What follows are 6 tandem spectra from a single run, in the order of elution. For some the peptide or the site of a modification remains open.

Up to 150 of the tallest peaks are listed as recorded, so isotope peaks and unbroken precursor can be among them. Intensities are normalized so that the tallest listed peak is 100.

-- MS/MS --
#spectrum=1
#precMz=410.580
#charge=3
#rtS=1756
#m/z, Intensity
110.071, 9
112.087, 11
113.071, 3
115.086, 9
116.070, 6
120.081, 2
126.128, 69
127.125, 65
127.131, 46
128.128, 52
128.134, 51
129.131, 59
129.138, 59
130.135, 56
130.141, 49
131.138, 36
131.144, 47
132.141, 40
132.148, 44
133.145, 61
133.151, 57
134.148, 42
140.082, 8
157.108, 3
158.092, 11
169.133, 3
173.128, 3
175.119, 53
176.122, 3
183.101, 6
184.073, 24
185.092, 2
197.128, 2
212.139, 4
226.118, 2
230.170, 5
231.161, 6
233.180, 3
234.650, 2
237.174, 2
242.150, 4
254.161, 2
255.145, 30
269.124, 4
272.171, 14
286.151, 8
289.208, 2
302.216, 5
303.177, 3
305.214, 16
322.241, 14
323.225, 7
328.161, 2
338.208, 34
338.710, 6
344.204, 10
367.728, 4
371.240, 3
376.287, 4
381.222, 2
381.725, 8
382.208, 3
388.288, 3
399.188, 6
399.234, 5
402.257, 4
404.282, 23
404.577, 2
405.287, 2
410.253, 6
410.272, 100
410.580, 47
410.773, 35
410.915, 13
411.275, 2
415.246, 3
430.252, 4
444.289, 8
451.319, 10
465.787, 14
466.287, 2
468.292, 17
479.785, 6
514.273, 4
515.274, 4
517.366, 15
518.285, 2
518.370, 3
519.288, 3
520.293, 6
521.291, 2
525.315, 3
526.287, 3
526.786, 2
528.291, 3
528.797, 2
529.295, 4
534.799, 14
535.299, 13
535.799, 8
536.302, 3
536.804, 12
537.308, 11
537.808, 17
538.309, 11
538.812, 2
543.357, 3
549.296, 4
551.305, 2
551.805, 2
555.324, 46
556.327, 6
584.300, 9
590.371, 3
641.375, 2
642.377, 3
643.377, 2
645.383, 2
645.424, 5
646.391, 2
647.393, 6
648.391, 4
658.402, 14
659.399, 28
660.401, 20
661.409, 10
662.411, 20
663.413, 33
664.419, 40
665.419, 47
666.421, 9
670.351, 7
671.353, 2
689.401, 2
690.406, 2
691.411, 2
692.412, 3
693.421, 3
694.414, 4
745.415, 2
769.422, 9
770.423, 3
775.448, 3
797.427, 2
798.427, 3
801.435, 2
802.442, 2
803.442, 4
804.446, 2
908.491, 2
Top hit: (+304.21)-RVDSPVPR - 0.99
Explained intensity: 59% | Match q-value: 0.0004 | Protein match: Stromelysin-3 (MMP11, P24347) | Protein's organism: Homo sapiens | Order taken from the database: none
Fragment assignments: imm R-NH3 at 112.087, tag reporter at 126.128, tag reporter at 127.125, tag reporter at 127.131, tag reporter at 128.128, tag reporter at 128.134, tag reporter at 129.131, tag reporter at 129.138, tag reporter at 130.135, tag reporter at 130.141, tag reporter at 131.138, tag reporter at 131.144, tag reporter at 132.141, tag reporter at 132.148, tag reporter at 133.145, tag reporter at 133.151, tag reporter at 134.148, y1-H2O+ at 157.108, y1-NH3+ at 158.092, y1+ at 175.119, y1+ isotope at 176.122, b1++ at 231.161, y4++ at 234.650, y2-H2O+ at 254.161, y2-NH3+ at 255.145, y2+ at 272.171, cleaved tag at 305.214, b3++ at 338.208, b3++ isotope at 338.710, y3+ at 371.240, b4++ at 381.725, VDSP internal at 399.188, p-H2O+++ at 404.577, p+++ at 410.580, p+++ isotope at 410.915, b5++ at 430.252, y4+ at 468.292, b6++ at 479.785, b2-NH3+ at 543.357, y5+ at 555.324, y5+ isotope at 556.327, y6+ at 670.351, y6+ isotope at 671.353, b4-NH3+ at 745.415, y7+ at 769.422, y7+ isotope at 770.423

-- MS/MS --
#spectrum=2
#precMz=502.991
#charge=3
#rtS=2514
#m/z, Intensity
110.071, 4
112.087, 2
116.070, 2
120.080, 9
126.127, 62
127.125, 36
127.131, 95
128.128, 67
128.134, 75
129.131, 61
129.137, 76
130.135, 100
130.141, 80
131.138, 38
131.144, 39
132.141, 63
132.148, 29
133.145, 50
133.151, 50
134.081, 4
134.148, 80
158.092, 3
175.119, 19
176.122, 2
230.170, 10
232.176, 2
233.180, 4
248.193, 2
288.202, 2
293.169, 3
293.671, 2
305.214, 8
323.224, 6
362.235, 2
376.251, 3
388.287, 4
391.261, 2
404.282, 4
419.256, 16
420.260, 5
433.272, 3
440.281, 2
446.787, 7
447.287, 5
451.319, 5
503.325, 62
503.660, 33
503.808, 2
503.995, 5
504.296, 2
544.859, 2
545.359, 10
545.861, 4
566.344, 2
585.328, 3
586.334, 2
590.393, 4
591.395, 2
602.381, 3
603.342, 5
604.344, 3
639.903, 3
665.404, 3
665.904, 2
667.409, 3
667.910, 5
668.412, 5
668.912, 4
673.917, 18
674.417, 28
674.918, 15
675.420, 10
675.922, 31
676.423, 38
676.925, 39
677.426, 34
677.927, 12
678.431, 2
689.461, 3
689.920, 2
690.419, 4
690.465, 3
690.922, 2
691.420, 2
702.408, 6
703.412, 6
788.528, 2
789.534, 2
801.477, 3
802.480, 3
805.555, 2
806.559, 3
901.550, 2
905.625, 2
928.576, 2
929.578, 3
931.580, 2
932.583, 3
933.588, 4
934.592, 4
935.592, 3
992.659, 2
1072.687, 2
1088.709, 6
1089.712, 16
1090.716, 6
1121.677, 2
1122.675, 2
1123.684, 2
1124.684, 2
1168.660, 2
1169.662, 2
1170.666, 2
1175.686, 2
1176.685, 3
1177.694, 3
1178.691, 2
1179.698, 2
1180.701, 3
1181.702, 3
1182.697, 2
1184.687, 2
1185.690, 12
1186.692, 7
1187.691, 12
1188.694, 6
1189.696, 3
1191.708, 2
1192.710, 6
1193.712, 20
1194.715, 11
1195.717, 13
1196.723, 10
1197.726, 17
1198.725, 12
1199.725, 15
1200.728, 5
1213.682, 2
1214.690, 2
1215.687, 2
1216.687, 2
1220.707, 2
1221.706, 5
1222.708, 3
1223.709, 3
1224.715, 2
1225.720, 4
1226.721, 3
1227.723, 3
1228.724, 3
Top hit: (+304.21)-NPSVVVK(+304.21)R - 0.90
Explained intensity: 61% | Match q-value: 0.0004 | Protein match: Collagen alpha-3(VI) chain (COL6A3, P12111) | Protein's organism: Homo sapiens | Order taken from the database: P2-S3, V6-K7
Fragment assignments: imm R-NH3 at 112.087, tag reporter at 126.127, tag reporter at 127.125, tag reporter at 127.131, tag reporter at 128.128, tag reporter at 128.134, tag reporter at 129.131, tag reporter at 129.137, tag reporter at 130.135, tag reporter at 130.141, tag reporter at 131.138, tag reporter at 131.144, tag reporter at 132.141, tag reporter at 132.148, tag reporter at 133.145, tag reporter at 133.151, tag reporter at 134.148, y1-NH3+ at 158.092, y1+ at 175.119, y1+ isotope at 176.122, cleaved tag at 305.214, a1+ at 391.261, b1+ at 419.256, b1+ isotope at 420.260, y7++ at 544.859, b3-H2O+ at 585.328, b3-H2O+ isotope at 586.334, y2-NH3+ at 590.393, y2-NH3+ isotope at 591.395, b3+ at 603.342, b3+ isotope at 604.344, a4+ at 674.417, a4+ isotope at 675.420, y3-NH3+ at 689.461, y3-NH3+ isotope at 690.465, b4+ at 702.408, y4-NH3+ at 788.528, b5+ at 801.477, b5+ isotope at 802.480, y4+ at 805.555, y7+ at 1088.709

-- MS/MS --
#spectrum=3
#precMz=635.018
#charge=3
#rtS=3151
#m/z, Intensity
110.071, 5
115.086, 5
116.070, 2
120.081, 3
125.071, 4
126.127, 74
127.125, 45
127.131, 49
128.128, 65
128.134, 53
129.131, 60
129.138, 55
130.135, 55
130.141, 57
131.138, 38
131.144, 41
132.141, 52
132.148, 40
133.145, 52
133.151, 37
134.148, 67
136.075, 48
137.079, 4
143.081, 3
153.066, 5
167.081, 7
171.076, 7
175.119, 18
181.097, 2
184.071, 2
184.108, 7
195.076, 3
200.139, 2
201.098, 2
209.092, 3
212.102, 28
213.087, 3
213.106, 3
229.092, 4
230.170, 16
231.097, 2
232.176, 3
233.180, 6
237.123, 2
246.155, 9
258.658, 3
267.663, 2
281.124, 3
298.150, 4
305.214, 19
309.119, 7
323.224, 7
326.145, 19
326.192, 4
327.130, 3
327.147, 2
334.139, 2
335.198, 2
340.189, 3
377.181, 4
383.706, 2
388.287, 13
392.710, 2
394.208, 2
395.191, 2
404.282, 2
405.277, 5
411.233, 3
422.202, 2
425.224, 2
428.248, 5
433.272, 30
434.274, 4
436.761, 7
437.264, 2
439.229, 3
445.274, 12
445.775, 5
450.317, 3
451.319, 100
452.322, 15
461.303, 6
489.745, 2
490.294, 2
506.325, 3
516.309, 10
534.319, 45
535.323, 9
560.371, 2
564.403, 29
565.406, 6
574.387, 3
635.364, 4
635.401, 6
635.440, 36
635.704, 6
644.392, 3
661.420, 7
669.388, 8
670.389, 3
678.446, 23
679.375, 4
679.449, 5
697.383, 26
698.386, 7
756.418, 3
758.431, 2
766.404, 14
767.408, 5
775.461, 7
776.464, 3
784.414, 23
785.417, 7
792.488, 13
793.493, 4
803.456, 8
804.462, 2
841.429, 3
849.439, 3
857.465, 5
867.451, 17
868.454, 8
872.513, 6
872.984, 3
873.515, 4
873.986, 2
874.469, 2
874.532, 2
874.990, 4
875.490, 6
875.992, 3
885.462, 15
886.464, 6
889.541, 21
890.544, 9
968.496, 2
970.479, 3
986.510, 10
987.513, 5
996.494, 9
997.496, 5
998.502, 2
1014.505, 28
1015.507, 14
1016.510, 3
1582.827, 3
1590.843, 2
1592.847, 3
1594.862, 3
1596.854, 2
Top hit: (+304.21)-QTYSTEPNNLK(+304.21) - 0.99
Explained intensity: 83% | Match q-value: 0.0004 | Protein match: Large ribosomal subunit protein eL28 (RPL28, P46779) | Protein's organism: Homo sapiens | Order taken from the database: none
Fragment assignments: tag reporter at 126.127, tag reporter at 127.125, tag reporter at 127.131, tag reporter at 128.128, tag reporter at 128.134, tag reporter at 129.131, tag reporter at 129.138, tag reporter at 130.135, tag reporter at 130.141, tag reporter at 131.138, tag reporter at 131.144, tag reporter at 132.141, tag reporter at 132.148, tag reporter at 133.145, tag reporter at 133.151, tag reporter at 134.148, imm Y at 136.075, imm Y isotope at 137.079, PN-CO internal at 184.108, NN-CO internal at 201.098, PN internal at 212.102, TE-H2O internal at 213.087, PN internal isotope at 213.106, NN internal at 229.092, TE internal at 231.097, cleaved tag at 305.214, PNN internal at 326.145, PNN internal isotope at 327.147, a1+ at 405.277, b1+ at 433.272, b1+ isotope at 434.274, y5-NH3++ at 436.761, y5-NH3++ isotope at 437.264, PNNL internal at 439.229, y5++ at 445.274, y5++ isotope at 445.775, y1+ at 451.319, y1+ isotope at 452.322, a2+ at 506.325, b2-H2O+ at 516.309, b2+ at 534.319, b2+ isotope at 535.323, y2+ at 564.403, y2+ isotope at 565.406, y3-NH3+ at 661.420, a3+ at 669.388, a3+ isotope at 670.389, y3+ at 678.446, b3-H2O+ at 679.375, y3+ isotope at 679.449, b3+ at 697.383, b3+ isotope at 698.386, a4+ at 756.418, b4-H2O+ at 766.404, b4-H2O+ isotope at 767.408, y4-NH3+ at 775.461, y4-NH3+ isotope at 776.464, b4+ at 784.414, b4+ isotope at 785.417, y4+ at 792.488, y4+ isotope at 793.493, a5+ at 857.465, b5-H2O+ at 867.451, b5-H2O+ isotope at 868.454, y5-NH3+ at 872.513, y5-NH3+ isotope at 873.515, b5+ at 885.462, b5+ isotope at 886.464, y5+ at 889.541, y5+ isotope at 890.544, a6+ at 986.510, a6+ isotope at 987.513, b6-H2O+ at 996.494, b6-H2O+ isotope at 997.496, b6-H2O+ 2nd isotope at 998.502, b6+ at 1014.505, b6+ isotope at 1015.507, b6+ 2nd isotope at 1016.510

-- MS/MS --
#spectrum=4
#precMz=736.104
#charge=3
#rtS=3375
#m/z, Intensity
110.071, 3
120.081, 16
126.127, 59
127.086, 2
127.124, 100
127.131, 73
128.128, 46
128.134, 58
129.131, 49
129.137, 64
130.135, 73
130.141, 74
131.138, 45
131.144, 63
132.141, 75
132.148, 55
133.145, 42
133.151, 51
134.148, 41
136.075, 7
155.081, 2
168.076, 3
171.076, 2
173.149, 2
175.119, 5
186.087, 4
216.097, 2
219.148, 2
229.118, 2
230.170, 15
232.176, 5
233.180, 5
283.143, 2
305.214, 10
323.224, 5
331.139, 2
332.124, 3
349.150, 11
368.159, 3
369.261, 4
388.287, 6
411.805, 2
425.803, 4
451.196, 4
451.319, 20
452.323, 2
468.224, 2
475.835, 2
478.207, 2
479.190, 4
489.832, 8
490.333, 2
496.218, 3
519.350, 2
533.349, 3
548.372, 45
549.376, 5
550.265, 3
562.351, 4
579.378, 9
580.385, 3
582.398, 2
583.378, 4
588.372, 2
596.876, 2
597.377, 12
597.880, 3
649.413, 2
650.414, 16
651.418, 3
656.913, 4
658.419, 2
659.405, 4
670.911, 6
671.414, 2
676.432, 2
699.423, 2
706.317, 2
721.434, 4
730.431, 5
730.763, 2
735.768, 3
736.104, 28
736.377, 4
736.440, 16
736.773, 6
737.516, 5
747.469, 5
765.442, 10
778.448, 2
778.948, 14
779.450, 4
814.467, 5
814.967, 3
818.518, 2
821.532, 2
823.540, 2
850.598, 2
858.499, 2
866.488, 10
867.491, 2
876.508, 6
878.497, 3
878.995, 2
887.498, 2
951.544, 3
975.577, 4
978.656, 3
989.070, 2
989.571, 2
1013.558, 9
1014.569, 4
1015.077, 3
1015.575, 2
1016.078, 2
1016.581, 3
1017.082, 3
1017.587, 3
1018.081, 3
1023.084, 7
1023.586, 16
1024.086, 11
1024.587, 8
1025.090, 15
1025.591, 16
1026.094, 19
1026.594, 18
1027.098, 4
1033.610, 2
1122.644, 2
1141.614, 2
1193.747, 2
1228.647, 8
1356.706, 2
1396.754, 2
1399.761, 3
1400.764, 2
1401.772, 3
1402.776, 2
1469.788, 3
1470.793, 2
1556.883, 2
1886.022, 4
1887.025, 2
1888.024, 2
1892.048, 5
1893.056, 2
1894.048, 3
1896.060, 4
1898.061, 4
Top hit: (+304.21)-K(+304.21)IQSQFTDAQK(+304.21) - 0.99
Explained intensity: 76% | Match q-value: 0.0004 | Protein match: Desmoplakin (DSP, P15924) | Protein's organism: Homo sapiens | Order taken from the database: none
Fragment assignments: imm F at 120.081, tag reporter at 126.127, tag reporter at 127.124, tag reporter at 127.131, tag reporter at 128.128, tag reporter at 128.134, tag reporter at 129.131, tag reporter at 129.137, tag reporter at 130.135, tag reporter at 130.141, tag reporter at 131.138, tag reporter at 131.144, tag reporter at 132.141, tag reporter at 132.148, tag reporter at 133.145, tag reporter at 133.151, tag reporter at 134.148, cleaved tag at 305.214, b1++ at 369.261, b2++ at 425.803, y1+ at 451.319, y1+ isotope at 452.323, b3++ at 489.832, b3++ isotope at 490.333, b4++ at 533.349, y2-NH3+ at 562.351, y2+ at 579.378, y2+ isotope at 580.385, b5-H2O++ at 588.372, b5++ at 597.377, b5++ isotope at 597.880, y3+ at 650.414, y3+ isotope at 651.418, b6++ at 670.911, b6++ isotope at 671.414, b7++ at 721.434, p-NH3+++ at 730.431, p-NH3+++ isotope at 730.763, p+++ at 736.104, p+++ isotope at 736.440, p+++ 2nd isotope at 736.773, y4+ at 765.442, b8++ at 778.948, b8++ isotope at 779.450, b9++ at 814.467, b9++ isotope at 814.967, b2+ at 850.598, y5+ at 866.488, y5+ isotope at 867.491, b10++ at 878.497, b10++ isotope at 878.995, b3+ at 978.656, y6+ at 1013.558, y6+ isotope at 1014.569, y6+ 2nd isotope at 1015.575, y6+ 3rd isotope at 1016.581, y7+ at 1141.614, b5+ at 1193.747, y8+ at 1228.647, y9+ at 1356.706, y10+ at 1469.788, y10+ isotope at 1470.793, b8+ at 1556.883

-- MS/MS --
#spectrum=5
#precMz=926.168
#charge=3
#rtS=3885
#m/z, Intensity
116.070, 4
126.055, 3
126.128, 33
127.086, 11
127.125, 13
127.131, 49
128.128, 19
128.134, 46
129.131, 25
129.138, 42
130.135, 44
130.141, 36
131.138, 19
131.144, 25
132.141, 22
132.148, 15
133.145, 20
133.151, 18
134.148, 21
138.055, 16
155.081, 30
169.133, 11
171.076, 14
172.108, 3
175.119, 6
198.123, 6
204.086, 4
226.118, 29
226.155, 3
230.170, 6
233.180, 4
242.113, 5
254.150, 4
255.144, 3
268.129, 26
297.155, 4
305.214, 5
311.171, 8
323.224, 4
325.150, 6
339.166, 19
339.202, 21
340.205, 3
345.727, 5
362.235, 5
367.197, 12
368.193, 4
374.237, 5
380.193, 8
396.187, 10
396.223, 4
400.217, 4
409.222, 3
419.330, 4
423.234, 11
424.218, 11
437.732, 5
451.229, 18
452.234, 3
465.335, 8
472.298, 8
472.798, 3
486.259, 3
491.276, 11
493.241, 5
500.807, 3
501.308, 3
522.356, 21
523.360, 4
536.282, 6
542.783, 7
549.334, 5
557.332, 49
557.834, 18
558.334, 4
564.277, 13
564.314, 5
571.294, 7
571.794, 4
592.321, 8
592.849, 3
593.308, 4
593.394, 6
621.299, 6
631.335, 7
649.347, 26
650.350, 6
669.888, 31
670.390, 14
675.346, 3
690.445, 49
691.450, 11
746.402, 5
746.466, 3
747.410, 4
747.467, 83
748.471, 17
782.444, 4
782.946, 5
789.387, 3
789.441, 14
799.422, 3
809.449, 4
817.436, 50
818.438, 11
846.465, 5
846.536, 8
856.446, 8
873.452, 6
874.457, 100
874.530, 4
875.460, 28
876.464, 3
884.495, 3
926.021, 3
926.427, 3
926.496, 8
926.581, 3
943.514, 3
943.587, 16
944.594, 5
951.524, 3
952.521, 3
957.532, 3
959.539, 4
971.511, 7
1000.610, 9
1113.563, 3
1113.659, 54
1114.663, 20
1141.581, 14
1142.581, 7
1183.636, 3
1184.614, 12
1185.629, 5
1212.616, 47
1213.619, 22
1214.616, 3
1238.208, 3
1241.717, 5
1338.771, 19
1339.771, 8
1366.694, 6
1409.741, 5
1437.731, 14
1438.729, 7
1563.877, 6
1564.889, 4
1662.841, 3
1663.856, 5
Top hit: (+304.21)-GETGPAGRPGEVGPPGPPGPAGEK(+304.21) - 0.70; (+304.21)-GETGPAGPRGEVGPPGPPGPAGEK(+304.21) - 0.20
The peaks leave doubt about the order of one residue pair.
Fragment assignments for the leading candidate: tag reporter at 126.128, tag reporter at 127.125, tag reporter at 127.131, tag reporter at 128.128, tag reporter at 128.134, tag reporter at 129.131, tag reporter at 129.138, tag reporter at 130.135, tag reporter at 130.141, tag reporter at 131.138, tag reporter at 131.144, tag reporter at 132.141, tag reporter at 132.148, tag reporter at 133.145, tag reporter at 133.151, tag reporter at 134.148, GPA internal at 226.118, VGP internal at 254.150, cleaved tag at 305.214, b1+ at 362.235, PGPAG internal at 380.193, y6-NH3++ at 423.234, b2+ at 491.276, b9++ at 564.314, b3+ at 592.321, b4-H2O+ at 631.335, b4+ at 649.347, b4+ isotope at 650.350, b5+ at 746.402, b5+ isotope at 747.410, a6+ at 789.441, b6-H2O+ at 799.422, b6+ at 817.436, b6+ isotope at 818.438, a7+ at 846.465, b7-H2O+ at 856.446, b7+ at 874.457, b7+ isotope at 875.460, b7+ 2nd isotope at 876.464, y17-NH3++ at 943.514, y7+ at 959.539, y18-H2O++ at 971.511, b10+ at 1184.614, b15+ at 1663.856

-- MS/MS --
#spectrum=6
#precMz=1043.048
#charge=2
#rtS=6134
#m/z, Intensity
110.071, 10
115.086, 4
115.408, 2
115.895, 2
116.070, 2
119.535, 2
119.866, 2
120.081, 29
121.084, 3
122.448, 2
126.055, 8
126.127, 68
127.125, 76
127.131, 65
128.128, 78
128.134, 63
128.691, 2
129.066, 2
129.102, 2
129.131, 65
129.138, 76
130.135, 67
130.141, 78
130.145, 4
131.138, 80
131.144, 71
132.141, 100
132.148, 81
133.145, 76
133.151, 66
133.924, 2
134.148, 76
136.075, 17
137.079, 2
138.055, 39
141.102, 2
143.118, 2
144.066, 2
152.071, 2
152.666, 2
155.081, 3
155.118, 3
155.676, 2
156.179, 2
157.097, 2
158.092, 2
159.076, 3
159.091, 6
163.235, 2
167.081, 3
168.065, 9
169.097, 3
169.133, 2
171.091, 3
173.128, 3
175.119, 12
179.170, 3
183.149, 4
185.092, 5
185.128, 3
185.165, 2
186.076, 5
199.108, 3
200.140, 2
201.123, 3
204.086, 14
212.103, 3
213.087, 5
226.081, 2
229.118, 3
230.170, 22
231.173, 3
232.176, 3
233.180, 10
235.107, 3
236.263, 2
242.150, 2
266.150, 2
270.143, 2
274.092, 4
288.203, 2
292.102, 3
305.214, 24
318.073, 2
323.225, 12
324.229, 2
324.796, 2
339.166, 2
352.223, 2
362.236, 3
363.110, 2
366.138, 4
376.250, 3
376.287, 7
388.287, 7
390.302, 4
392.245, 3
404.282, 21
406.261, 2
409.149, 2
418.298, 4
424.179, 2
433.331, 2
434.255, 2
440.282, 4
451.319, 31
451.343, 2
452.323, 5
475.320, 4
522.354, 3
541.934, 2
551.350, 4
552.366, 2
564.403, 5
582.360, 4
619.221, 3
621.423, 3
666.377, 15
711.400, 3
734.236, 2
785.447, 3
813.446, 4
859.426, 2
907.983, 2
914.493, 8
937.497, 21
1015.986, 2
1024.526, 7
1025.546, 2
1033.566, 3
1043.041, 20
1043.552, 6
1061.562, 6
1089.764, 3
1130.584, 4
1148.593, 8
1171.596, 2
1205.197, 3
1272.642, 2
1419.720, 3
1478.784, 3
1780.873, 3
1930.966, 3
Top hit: (+304.21)-VFDFTFSPEEMK(+304.21) - 0.99
Explained intensity: 78% | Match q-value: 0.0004 | Protein match: Aldo-keto reductase family 1 member A1 (AKR1A1, P14550) | Protein's organism: Homo sapiens | Order taken from the database: P8-E9
Fragment assignments: imm F at 120.081, imm F isotope at 121.084, tag reporter at 126.127, tag reporter at 127.125, tag reporter at 127.131, tag reporter at 128.128, tag reporter at 128.134, tag reporter at 129.131, tag reporter at 129.138, tag reporter at 130.135, tag reporter at 130.141, tag reporter at 130.145, tag reporter at 131.138, tag reporter at 131.144, tag reporter at 132.141, tag reporter at 132.148, tag reporter at 133.145, tag reporter at 133.151, tag reporter at 134.148, cleaved tag at 305.214, a1+ at 376.287, b1+ at 404.282, y1+ at 451.319, y1+ isotope at 452.323, b2+ at 551.350, y2+ at 582.360, b3+ at 666.377, y3+ at 711.400, a4+ at 785.447, b4+ at 813.446, b5+ at 914.493, y5+ at 937.497, y6+ at 1024.526, a6+ at 1033.566, p++ at 1043.041, b6+ at 1061.562, b7-H2O+ at 1130.584, b7+ at 1148.593, y7+ at 1171.596, y8+ at 1272.642, y9+ at 1419.720

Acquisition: The specimen is from Homo sapiens. Protease: trypsin. The measurements used Orbitrap Exploris 480 as the mass spectrometer and HCD for fragmentation.